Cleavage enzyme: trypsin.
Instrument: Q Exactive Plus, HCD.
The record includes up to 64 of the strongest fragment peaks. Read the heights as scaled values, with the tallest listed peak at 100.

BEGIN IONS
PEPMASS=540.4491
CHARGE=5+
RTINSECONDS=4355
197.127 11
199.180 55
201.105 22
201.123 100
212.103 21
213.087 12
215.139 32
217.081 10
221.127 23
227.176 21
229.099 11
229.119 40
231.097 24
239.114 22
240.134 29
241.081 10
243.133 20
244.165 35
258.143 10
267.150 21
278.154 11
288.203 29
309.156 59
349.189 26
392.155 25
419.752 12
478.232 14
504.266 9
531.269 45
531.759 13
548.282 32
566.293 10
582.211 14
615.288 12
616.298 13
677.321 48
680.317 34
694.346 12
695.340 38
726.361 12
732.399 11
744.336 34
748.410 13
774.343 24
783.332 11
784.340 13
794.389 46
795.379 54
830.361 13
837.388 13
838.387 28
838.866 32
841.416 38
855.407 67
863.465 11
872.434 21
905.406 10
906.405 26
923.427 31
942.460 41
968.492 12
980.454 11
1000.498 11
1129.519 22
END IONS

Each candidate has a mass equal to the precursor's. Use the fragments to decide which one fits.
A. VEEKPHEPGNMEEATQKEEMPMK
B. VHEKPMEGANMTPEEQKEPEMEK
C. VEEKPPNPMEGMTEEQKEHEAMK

The answer is VEEKPPNPMEGMTEEQKEHEAMK, option C.

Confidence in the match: 0.99
What each peak is: 278.154: y2, 349.189: y3, 478.232: y4, 615.288: y5, 744.336: y6, 872.434: y7, 1000.498: y8, 1129.519: y9, 680.317: y11++, 774.343: y13++, 838.866: y14++, 229.119: b2, 794.389: b7, 855.407: y7-NH3, 830.361: y14-NH3++, 566.293: b5-NH3, 201.123: a2, 309.156: internal PPN